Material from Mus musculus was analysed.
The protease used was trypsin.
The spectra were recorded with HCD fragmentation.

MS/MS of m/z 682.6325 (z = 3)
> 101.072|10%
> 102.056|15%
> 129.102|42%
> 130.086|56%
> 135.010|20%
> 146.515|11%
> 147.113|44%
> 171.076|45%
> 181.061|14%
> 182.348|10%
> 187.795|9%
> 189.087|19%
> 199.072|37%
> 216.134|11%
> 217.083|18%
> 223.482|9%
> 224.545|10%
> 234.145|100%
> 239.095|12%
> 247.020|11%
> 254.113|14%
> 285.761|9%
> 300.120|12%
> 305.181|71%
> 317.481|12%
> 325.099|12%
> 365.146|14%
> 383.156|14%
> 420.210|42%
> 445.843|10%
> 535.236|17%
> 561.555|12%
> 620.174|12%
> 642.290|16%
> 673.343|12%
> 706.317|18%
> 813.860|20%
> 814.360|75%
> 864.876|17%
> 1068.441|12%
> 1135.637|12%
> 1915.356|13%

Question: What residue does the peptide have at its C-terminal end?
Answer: K = lysine.

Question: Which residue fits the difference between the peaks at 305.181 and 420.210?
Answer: Between the peaks lies a gap of 115.029, matching asparagine (N) with deamidation, for which the residue mass is 115.027.

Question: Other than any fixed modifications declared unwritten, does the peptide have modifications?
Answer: Yes, specifically deamidation on N16.

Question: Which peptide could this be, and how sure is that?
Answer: ESTTSEQSARMTAMDN(deam)ASK (prob. 99%)

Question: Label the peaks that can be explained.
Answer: immonium Q = 101.072, a1 = 102.056, y1-H2O = 129.102, y1-NH3 = 130.086, y1 = 147.113, a2 = 189.087, b2-H2O = 199.072, y2-H2O = 216.134, b2 = 217.083, y2 = 234.145, b3-H2O = 300.120, y3 = 305.181, y4 = 420.210, y5 = 535.236, y12++ = 642.290, y13++ = 706.317, y15++ = 814.360, y16++ = 864.876